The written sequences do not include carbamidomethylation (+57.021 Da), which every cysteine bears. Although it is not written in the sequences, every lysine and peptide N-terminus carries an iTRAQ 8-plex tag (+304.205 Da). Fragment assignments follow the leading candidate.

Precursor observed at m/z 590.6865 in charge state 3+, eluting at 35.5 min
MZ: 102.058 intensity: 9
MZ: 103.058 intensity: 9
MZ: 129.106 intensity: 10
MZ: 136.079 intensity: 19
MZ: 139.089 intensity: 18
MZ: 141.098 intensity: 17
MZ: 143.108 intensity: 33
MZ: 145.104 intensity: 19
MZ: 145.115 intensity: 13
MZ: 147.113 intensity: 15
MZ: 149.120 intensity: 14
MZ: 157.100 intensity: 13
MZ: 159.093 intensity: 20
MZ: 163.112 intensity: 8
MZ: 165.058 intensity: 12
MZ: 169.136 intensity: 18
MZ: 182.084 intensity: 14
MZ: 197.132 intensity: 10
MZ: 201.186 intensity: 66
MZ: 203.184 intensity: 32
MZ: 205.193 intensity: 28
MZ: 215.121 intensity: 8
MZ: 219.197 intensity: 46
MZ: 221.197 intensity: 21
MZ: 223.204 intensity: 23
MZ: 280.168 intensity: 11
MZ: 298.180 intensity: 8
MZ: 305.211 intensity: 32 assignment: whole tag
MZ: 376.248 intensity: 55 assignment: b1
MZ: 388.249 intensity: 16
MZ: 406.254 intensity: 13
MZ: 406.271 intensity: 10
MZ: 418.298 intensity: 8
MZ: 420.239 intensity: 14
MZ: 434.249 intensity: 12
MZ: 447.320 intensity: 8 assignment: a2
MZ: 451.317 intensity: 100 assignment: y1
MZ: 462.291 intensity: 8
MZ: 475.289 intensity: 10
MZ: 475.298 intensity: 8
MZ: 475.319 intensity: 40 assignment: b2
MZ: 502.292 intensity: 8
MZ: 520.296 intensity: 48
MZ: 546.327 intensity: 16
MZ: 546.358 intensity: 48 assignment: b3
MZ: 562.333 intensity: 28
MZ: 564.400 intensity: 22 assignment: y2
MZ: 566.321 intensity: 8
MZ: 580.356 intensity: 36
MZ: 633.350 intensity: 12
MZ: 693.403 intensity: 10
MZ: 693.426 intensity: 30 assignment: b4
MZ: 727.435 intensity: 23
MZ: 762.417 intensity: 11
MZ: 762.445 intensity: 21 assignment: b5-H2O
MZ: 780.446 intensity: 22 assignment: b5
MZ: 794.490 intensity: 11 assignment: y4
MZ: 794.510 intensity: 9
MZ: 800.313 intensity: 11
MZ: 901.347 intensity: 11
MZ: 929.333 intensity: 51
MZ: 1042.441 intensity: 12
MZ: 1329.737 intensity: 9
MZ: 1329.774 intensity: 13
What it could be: {"AVAFSPVTELK": 0.99}
Chemical formula: C68[13C]14H136N18[15N]2O22
Calculated monoisotopic mass: 1769.0548 Da
Matched intensity: 30%
Cleavages seen: 8 of 10
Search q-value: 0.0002
From protein: ATP-dependent 6-phosphofructokinase (PFKL, A0ABI7XWV2)
Position in protein: 753-763
Measured neutral mass: 1769.038 Da
Residues the ladder does not order: P6-V7, T8-E9

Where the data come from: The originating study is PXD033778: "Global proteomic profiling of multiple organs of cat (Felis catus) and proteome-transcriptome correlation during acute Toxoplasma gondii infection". Source organism: Felis catus. The sample: time: 7 days post-infection. Proteolytic enzyme: trypsin. Instrument = TripleTOF 5600.